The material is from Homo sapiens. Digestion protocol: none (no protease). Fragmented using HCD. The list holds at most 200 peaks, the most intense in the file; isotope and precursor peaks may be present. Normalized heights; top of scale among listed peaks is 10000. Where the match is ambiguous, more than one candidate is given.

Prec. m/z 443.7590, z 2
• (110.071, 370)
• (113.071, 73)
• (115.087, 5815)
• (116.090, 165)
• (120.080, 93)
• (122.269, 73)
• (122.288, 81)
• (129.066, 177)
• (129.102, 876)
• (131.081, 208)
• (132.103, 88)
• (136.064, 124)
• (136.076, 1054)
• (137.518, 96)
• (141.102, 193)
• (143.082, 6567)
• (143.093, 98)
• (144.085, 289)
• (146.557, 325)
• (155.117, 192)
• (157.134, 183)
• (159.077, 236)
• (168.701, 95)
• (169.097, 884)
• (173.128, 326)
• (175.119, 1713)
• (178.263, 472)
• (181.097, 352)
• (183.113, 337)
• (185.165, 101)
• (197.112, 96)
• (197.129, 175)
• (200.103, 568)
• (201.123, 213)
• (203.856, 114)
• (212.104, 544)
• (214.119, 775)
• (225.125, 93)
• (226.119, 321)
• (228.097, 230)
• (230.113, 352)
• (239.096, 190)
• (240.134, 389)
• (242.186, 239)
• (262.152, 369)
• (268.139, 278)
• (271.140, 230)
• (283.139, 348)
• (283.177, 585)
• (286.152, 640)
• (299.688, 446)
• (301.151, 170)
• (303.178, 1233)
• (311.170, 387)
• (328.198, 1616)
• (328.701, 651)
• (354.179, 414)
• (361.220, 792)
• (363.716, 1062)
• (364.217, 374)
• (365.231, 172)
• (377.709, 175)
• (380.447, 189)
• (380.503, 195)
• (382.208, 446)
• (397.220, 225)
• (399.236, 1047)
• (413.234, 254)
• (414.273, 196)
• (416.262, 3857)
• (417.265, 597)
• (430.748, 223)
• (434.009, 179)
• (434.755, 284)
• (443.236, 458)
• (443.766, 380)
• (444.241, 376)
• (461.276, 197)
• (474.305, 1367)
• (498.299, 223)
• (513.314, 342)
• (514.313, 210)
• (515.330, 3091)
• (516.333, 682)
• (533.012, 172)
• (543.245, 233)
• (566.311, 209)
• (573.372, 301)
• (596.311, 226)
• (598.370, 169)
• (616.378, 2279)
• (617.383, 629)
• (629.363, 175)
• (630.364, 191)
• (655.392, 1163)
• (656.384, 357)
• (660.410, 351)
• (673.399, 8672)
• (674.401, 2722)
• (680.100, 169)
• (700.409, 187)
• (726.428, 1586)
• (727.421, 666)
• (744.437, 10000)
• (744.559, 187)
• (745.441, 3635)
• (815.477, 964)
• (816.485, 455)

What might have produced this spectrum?
AAAGTVLQR - very strong, 99%

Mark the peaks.
744.437	y7+
673.399	y6+
143.082	b2+
115.087	a2+
416.262	y3+
745.441	y7+ iso1
515.330	y4+
674.401	y6+ iso1
616.378	y5+
175.119	y1+
328.198	y6-H2O++
726.428	y7-H2O+
303.178	y2+
655.392	y6-H2O+
363.716	y7-H2O++
399.236	y3-NH3+
815.477	y8+
214.119	b3+
516.333	y4+ iso1
328.701	y6-H2O++ iso1
286.152	y2-NH3+
617.383	y5+ iso1
417.265	y3+ iso1
200.103	AAG internal
212.104	AGT-H2O internal
816.485	y8+ iso1
299.688	y5-H2O++
354.179	b5-H2O+
364.217	y7-H2O++ iso1
230.113	AGT internal
183.113	TV-H2O internal
173.128	TV-CO internal
144.085	b2+ iso1
434.755	parent-H2O++
159.077	GT internal
271.140	b4+
498.299	y4-NH3+
201.123	TV internal
131.081	GT-CO internal
129.066	AG internal
301.151	AAGT internal
598.370	y5-H2O+
116.090	a2+ iso1

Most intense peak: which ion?
m/z 744.437 is due to y7+, that is, the last 7 residues (AGTVLQR), charge 1+.